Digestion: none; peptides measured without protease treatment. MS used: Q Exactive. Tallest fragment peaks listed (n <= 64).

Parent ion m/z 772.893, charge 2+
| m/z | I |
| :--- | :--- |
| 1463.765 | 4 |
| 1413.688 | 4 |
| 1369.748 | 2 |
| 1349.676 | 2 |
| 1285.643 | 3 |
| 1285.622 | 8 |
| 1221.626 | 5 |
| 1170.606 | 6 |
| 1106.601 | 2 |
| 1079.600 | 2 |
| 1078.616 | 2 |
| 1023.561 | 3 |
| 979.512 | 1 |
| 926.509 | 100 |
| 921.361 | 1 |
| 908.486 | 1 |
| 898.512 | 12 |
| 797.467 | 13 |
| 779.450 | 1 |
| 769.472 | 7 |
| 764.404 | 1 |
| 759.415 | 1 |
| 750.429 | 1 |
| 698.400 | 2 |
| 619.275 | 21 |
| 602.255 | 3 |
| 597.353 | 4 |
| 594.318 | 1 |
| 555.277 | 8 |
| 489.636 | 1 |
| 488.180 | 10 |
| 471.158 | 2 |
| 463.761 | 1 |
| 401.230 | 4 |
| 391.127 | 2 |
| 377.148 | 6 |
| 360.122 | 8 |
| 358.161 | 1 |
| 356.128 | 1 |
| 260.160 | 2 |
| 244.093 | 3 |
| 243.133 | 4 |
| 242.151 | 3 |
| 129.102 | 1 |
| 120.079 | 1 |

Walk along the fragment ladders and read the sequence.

The precursor ion (m/z 772.893, charge 2+) has a neutral mass of 1543.771 Da.

Reading the b ions from the N-terminus, with a proton (1.007) as the start:
b 401.230: +400.223 = residues left unassigned
b 597.353: +196.123 = possibly P + V (order not shown)
b 698.400: +101.047 = T
b 797.467: +99.067 = V
b 926.509: +129.042 = E
b 1023.561: +97.052 = P
b 1170.606: +147.045 = M(+15.99)
b 1285.622: +115.016 = D
b 1413.688: +128.066 = Q
From the last b ion up to MH+ less water: 113.08 = L/I

So far the sequence reads [gap 400.223][gap 196.123]TVEPM[Oxidation]DQL, with masses in place of the unread parts. Each L may be isoleucine.

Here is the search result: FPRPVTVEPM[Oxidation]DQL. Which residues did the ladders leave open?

400.223 = FPR (calculated 400.222)
196.123 = PV (calculated 196.121)
Calculated mass 1543.770 Da; observed 1543.771 Da.

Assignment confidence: high
Peaks accounted for: y2 (260.160); y5 (619.275); b3 (401.230); b5 (597.353); b6 (698.400); b7 (797.467); b8 (926.509); b8²⁺ (463.761); b9 (1023.561); b10 (1170.606); b11 (1285.622); b12 (1413.688); y2-H2O (242.151); y2-NH3 (243.133); y3-NH3 (358.161); y5-CH4SO (555.277); y5-NH3 (602.255); b7-H2O (779.450); b10-CH4SO (1106.601); b11-CH4SO (1221.626); b12-CH4SO (1349.676); a7 (769.472); a8 (898.512); int. DQ (244.093); int. PM[Oxidation]D (360.122); int. M[Oxidation]DQ (391.127); int. PM[Oxidation]DQ (488.180); immonium F (120.079)